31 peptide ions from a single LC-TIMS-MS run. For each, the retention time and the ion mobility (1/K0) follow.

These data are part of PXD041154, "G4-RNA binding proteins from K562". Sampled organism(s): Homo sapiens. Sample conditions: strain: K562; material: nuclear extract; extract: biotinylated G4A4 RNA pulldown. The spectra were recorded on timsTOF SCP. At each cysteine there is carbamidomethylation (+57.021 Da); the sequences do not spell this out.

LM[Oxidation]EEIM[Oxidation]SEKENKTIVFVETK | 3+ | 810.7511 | 20.5 min | 0.976
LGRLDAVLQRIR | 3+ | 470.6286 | 25.8 min | 0.786
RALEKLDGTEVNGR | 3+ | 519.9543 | 12.8 min | 0.828
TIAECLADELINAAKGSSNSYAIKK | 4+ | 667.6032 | 40.9 min | 0.902
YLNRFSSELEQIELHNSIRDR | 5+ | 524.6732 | 28.9 min | 0.798
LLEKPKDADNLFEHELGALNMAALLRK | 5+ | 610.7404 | 37.4 min | 0.897
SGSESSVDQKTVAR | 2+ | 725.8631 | 7.9 min | 0.974
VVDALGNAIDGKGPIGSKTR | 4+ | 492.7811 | 20.3 min | 0.838
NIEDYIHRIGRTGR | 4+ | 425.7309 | 23.9 min | 0.736
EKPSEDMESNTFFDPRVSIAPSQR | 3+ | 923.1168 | 26.9 min | 0.968
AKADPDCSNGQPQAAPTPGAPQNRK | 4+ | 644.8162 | 9.2 min | 0.908
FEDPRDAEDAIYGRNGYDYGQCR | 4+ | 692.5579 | 24.7 min | 0.905
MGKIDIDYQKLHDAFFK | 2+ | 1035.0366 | 31.7 min | 1.197
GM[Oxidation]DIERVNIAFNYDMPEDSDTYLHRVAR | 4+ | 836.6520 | 29.6 min | 0.960
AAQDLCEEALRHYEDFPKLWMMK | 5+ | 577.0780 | 37.8 min | 0.853
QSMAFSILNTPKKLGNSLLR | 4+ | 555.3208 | 32.2 min | 0.881
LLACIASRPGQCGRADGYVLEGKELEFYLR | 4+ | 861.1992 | 32.3 min | 1.075
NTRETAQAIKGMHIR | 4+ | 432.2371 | 14.1 min | 0.718
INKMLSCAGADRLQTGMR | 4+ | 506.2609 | 18.6 min | 0.827
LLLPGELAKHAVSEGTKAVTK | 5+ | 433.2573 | 26.3 min | 0.799
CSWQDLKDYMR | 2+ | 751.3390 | 29.1 min | 1.038
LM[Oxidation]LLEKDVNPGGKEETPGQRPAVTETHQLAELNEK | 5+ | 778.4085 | 21.6 min | 1.019
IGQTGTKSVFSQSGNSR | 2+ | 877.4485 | 14.0 min | 1.086
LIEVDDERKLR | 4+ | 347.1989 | 15.2 min | 0.682
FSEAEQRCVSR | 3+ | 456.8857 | 10.4 min | 0.760
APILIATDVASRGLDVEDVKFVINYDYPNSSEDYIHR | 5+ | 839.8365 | 39.7 min | 1.049
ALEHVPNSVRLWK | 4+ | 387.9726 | 21.6 min | 0.737
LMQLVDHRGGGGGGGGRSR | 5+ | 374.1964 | 11.0 min | 0.739
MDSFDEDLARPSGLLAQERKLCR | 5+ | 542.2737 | 27.8 min | 0.823
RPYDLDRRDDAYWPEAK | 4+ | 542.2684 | 20.1 min | 0.822
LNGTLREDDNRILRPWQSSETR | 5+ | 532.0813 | 21.6 min | 0.849